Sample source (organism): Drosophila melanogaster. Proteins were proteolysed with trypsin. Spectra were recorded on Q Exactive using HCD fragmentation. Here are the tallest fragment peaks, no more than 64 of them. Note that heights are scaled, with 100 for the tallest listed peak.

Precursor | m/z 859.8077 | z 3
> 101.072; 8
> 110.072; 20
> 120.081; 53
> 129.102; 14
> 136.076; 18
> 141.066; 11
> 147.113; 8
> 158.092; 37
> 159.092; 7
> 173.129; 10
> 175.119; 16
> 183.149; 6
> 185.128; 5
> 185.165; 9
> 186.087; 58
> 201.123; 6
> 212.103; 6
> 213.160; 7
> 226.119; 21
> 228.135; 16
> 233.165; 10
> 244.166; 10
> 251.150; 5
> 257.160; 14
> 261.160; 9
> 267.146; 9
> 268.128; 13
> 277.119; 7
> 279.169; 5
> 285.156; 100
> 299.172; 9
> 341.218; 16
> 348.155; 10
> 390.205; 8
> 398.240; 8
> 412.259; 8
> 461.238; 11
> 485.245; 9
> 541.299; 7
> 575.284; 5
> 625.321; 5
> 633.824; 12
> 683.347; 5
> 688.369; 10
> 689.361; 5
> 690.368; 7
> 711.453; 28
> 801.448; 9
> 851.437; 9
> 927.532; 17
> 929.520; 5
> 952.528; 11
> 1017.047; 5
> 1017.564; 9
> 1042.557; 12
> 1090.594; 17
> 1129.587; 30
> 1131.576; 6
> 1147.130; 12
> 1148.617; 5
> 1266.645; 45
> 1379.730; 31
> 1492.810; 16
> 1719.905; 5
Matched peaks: 175.119 is y1; 711.453 is y6; 927.532 is y8; 1042.557 is y9; 1129.587 is y10; 1266.645 is y11; 633.824 is y11++; 1379.730 is y12; 690.368 is y12++; 1492.810 is y13; 952.528 is y17++; 1017.047 is y18++; 1090.594 is y19++; 1147.130 is y20++; 186.087 is b2; 285.156 is b3; 398.240 is b4; 267.146 is b3-H2O; 268.128 is b3-NH3; 158.092 is a2; 257.160 is a3; 185.128 is internal-AI; 185.165 is internal-VL-CO; 212.103 is internal-PN; 213.160 is internal-VL; 228.135 is internal-IN; 233.165 is internal-LF-CO; 251.150 is internal-IH; 261.160 is internal-LF; 277.119 is internal-FE; 299.172 is internal-AIN; 341.218 is internal-INL; 348.155 is internal-FEA; 390.205 is internal-LFE; 461.238 is internal-LFEA; 110.072 is Imm-H; 120.081 is Imm-F
Peptide matches: {"NAVLFEAINLIIHSDSEPNLLVR": "99%"}
Modified residues: none
Monoisotopic mass: 2576.3962 Da
Precursor mass error: +2.0 ppm
Explained intensity: 76%
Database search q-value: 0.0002